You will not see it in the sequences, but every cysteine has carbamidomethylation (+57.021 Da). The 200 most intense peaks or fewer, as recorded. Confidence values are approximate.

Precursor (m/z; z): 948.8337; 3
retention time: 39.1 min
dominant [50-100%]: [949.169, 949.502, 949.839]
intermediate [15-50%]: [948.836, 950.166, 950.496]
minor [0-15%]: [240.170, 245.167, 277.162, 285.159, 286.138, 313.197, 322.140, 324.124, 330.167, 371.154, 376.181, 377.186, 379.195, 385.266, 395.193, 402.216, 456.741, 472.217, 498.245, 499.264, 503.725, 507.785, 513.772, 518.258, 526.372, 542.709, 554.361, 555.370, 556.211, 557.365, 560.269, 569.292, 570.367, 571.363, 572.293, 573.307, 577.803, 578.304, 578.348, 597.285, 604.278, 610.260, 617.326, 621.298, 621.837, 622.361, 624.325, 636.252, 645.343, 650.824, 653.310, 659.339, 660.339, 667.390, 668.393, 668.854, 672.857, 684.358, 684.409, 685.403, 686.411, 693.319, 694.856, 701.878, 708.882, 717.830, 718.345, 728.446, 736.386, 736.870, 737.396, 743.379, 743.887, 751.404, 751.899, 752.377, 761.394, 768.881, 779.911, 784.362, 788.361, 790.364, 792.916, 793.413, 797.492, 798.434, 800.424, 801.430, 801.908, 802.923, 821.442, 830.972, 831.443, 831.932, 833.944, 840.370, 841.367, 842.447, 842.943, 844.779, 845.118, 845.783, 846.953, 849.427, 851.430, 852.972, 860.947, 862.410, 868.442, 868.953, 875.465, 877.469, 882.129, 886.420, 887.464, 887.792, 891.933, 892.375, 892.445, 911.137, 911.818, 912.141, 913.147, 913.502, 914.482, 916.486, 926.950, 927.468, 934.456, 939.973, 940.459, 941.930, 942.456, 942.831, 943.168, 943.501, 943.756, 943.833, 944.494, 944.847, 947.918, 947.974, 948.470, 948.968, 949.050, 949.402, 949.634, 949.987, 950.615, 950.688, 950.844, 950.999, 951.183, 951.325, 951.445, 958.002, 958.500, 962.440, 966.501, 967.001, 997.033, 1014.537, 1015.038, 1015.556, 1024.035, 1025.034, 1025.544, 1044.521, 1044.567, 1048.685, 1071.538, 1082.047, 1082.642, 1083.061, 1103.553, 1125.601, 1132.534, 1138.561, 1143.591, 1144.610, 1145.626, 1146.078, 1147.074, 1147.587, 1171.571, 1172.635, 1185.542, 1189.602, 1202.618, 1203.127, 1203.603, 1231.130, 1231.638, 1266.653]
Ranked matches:
* IAQKIEDNLEYIATVETIDN[+0.9840]GKPIR (0.98)
Modified residues: deamidation on N20 | Formula: C125H206N32O43 | Mass error: -4.4 ppm | Precursor neutral mass: 2843.479 Da | Order taken from the database: E6-D7, I12-A13, G21-R25
Peak labels:
- 330.167: internal TVE
- 456.741: b8++
- 499.264: y9-NH3++
- 507.785: y9++
- 526.372: a5+
- 554.361: b5+
- 569.292: b10-NH3++
- 570.367: y5+
- 572.293: y10++
- 577.803: b10++
- 578.304: b10++ M+1
- 621.837: y11++
- 650.824: b11-NH3++
- 659.339: b11++
- 685.403: y6+
- 686.411: y6+ M+1
- 751.404: b13++
- 751.899: b13++ M+1
- 792.916: b14-H2O++
- 793.413: b14-H2O++ M+1
- 798.434: b7+
- 800.424: y7+
- 801.430: y7+ M+1
- 801.908: b14++
- 842.447: b15-H2O++
- 842.943: b15-H2O++ M+1
- 844.779: y22+++
- 845.118: y22+++ M+1
- 887.464: y23+++
- 887.792: y23+++ M+1
- 911.137: y24+++
- 913.502: y8+
- 942.831: p-H2O+++
- 943.168: p-H2O+++ M+1
- 943.501: p-H2O+++ M+2
- 943.833: p-H2O+++ M+3
- 948.836: p+++
- 949.169: p+++ M+1
- 949.502: p+++ M+2
- 949.839: p+++ M+3
- 958.002: b17-NH3++
- 958.500: y17-NH3++
- 966.501: b17++
- 967.001: b17++ M+1
- 1014.537: b18-NH3++
- 1015.038: b18-NH3++ M+1
- 1024.035: y18++
- 1025.544: b9+
- 1071.538: b19-H2O++
- 1125.601: y10-H2O+
- 1143.591: y10+
- 1146.078: y20++
- 1202.618: y21++
- 1203.127: y21++ M+1
- 1266.653: y22++

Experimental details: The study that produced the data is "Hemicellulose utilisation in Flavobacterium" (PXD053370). The biological source of the sample is Flavobacterium sp. F52. The sample: strain: DSM2064 (UW101); material: whole cells; medium: minimal A medium with xyloglucan. The sample was digested using trypsin. The peptides were measured on Orbitrap Fusion.